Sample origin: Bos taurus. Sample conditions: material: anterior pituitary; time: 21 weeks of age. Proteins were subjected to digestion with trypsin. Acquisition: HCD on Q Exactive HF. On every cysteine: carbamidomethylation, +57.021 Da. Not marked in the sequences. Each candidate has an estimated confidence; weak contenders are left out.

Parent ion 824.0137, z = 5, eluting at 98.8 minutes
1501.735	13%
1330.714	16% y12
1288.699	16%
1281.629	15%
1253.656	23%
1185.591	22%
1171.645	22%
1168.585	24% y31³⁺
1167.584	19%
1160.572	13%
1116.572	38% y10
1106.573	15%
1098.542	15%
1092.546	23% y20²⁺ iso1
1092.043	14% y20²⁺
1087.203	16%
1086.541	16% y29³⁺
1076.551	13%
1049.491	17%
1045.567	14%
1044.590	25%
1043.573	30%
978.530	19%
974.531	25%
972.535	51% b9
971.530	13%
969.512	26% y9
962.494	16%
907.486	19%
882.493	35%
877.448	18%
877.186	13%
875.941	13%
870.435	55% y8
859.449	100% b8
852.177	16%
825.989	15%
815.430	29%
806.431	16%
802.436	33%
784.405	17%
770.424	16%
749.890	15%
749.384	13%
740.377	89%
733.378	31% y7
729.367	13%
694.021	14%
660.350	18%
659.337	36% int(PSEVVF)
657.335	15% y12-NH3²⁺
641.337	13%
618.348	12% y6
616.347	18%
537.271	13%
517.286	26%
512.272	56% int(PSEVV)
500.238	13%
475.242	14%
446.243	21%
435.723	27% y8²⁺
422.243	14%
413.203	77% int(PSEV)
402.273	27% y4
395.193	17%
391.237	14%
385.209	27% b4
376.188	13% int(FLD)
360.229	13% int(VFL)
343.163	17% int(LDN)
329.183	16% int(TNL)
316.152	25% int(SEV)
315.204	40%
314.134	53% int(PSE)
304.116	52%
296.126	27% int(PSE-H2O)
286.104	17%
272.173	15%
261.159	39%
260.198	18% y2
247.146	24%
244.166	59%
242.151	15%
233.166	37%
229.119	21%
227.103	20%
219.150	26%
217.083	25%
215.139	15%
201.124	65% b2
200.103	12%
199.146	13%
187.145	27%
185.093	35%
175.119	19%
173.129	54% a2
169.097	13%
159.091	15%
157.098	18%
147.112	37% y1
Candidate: ISPSEVVFLDNFETNLKPAHEMGMVTIFVHDTDAALK [probable, 90%]
Modifications: none
Molecular formula: C185H287N45O57S2
Bonds covered: 15 of 36
Organism: Bos taurus
Neutral mass: 4115.032 Da